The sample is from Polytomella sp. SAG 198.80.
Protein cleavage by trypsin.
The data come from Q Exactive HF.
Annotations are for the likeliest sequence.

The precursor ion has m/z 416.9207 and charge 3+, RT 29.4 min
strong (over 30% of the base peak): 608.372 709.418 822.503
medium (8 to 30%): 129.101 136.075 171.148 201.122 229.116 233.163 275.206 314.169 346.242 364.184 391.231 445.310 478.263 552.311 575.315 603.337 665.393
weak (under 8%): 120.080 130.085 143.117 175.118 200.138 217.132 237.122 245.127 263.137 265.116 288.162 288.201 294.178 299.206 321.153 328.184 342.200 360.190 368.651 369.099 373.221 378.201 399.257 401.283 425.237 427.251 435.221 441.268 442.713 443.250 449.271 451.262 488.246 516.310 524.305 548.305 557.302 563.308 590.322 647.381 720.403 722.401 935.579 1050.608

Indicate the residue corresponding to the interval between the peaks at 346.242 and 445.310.
For a gap of 99.068, the match is valine (V), with residue mass 99.068.

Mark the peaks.
129.101: y1-H2O, 130.085: y1-NH3, 136.075: immonium Y, 171.148: a2, 200.138: internal AK, 201.122: internal DL-CO, 229.116: internal DL, 237.122: internal TY-CO, 263.137: internal YV, 265.116: internal TY, 275.206: y2, 299.206: internal VAK, 314.169: b3, 328.184: internal VDL, 342.200: internal DLI, 346.242: y3, 360.190: internal ITY-H2O, 364.184: internal TYV, 378.201: internal ITY, 399.257: a4, 427.251: b4, 435.221: internal TYVA, 441.268: internal VDLI, 443.250: internal DLIT, 445.310: y4, 608.372: y5, 709.418: y6, 822.503: y7, 935.579: y8, 1050.608: y9

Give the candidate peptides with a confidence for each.
VVDLITYVAKK
Confidence: secure, 99%

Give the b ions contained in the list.
b3 and b4.

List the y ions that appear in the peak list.
y2, y3, y4, y5, y6, y7, y8 and y9.

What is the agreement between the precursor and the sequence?
The theoretical m/z is 416.9236, which gives an error of -6.9 ppm.

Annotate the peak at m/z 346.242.
m/z 346.242 represents y3, namely the last 3 residues (AKK), charge 1+.